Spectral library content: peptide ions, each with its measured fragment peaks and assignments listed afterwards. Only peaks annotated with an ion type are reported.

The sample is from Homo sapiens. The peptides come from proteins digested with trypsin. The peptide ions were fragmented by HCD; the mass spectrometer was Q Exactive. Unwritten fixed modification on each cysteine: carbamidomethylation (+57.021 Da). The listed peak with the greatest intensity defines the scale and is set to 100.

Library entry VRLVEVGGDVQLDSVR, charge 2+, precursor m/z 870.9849
175.12 40 y1
201.12 7 int VE-CO
229.12 8 int VE
239.15 27 b2-NH3
256.18 13 b2
352.23 13 b3-NH3
361.22 100 y3
451.30 8 b4-NH3
597.37 22 b5
696.44 7 b6
816.46 64 y7
861.98 17 precursor-H2O^2
862.48 23 precursor-NH3^2
925.51 67 b9
988.50 6 y9
1024.58 8 b10
1045.53 27 y10
1144.60 29 y11
1152.63 9 b11
1273.64 15 y12
1372.70 9 y13
1380.75 66 b13
1485.78 18 y14
1566.85 9 b15
Chance of being right: 99%

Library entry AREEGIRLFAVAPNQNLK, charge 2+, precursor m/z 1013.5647
211.12 5 b2-NH3
486.23 16 b4
696.37 4 y6-NH3
713.40 17 y6
784.43 10 y7
826.95 5 b15^2
883.97 11 b16^2
884.47 16 b16^2 iso1
940.51 10 b17^2
1004.57 26 precursor-H2O^2
1005.05 100 precursor-NH3^2
1225.67 8 b11-NH3
1296.71 13 b12-NH3
1313.73 6 b12
1540.90 12 y14
1798.98 4 y16
Chance of being right: 99%